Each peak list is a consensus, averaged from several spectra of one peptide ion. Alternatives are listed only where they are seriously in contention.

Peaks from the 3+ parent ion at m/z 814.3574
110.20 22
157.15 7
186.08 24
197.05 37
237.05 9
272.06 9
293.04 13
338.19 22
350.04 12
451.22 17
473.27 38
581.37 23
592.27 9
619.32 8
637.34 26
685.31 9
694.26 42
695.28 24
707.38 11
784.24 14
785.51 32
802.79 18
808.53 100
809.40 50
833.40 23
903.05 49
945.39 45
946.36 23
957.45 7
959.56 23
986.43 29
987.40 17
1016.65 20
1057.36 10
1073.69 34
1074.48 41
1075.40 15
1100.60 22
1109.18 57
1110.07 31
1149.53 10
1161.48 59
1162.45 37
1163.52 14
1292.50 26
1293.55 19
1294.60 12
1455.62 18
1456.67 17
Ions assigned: 338.19 -> y2; 451.22 -> y3; 945.39 -> y7; 473.27 -> y7^2; 1074.48 -> y8; 1161.48 -> y9; 581.37 -> y9^2; 1292.50 -> y10; 1455.62 -> y11; 903.05 -> y14^2; 959.56 -> y15^2; 1016.65 -> y16^2; 1073.69 -> y17^2; 1109.18 -> y18^2; 785.51 -> y19^3; 637.34 -> b6; 986.43 -> b9; 1149.53 -> b10; 157.15 -> y1-H2O; 1057.36 -> y8-NH3; 619.32 -> b6-H2O; 197.05 -> a2; 694.26 -> b7 or y5; 110.20 -> H immonium; 946.36 -> y7 iso1; 987.40 -> b9 iso1; 1075.40 -> y8 iso1; 1162.45 -> y9 iso1; 1293.55 -> y10 iso1; 1456.67 -> y11 iso1
Peptide: SHANNLGYEYMSEHNNEIYR, 99%
Chemical formula: C104H149N31O36S
Calculated mass: 2440.0502 Da
Share of listed intensity explained: 67%
Bonds covered: 13 of 19

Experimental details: In terms of species, the sample is from Zea mays. Fragmentation type: HCD. Fragment m/z values are accurate only to about 0.5.